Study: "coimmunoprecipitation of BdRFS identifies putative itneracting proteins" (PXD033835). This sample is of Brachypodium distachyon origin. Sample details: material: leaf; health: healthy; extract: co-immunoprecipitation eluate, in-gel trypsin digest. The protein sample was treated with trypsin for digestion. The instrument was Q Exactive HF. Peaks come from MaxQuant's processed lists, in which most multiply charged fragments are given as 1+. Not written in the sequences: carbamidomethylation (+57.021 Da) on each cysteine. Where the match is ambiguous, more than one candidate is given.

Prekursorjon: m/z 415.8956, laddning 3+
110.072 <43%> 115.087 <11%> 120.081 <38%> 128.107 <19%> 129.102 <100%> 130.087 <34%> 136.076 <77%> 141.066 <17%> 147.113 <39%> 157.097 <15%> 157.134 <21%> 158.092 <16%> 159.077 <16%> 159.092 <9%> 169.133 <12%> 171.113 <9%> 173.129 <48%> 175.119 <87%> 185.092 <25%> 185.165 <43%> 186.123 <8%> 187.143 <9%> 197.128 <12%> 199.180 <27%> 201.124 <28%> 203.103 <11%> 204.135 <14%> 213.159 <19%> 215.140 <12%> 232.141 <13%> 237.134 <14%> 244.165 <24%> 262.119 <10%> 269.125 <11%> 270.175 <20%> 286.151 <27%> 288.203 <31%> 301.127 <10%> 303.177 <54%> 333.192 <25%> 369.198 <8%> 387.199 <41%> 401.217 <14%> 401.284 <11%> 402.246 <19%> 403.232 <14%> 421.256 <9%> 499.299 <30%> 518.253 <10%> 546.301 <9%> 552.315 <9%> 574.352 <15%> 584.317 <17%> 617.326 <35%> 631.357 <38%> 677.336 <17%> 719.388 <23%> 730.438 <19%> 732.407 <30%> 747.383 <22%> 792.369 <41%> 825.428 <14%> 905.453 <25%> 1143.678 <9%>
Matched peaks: 175.12: y(1) +R, 232.14: y(2) +G, 303.18: y(3) +A, 402.25: y(4) +V, 499.30: y(5) +P, 825.43: y(7) +YY, 421.26: b(4), 584.32: b(5) +Y, 747.38: b(6) +Y, 158.09: y(1)-17, 286.15: y(3)-17, 157.13: a(2), 719.39: a(6), 110.07: imm. H, 136.08: imm. Y
Best hit: ALVHYYPVAGR
Posterior probability: 99%
Modifications: none | Chemical formula: C59H88N16O14 | Source protein: Uncharacterized protein (LOC100827162, I1HPE1) | Location: 69-79 | Precursor neutral mass: 1244.665 Da | Order not fixed by the main ion series: A1-H4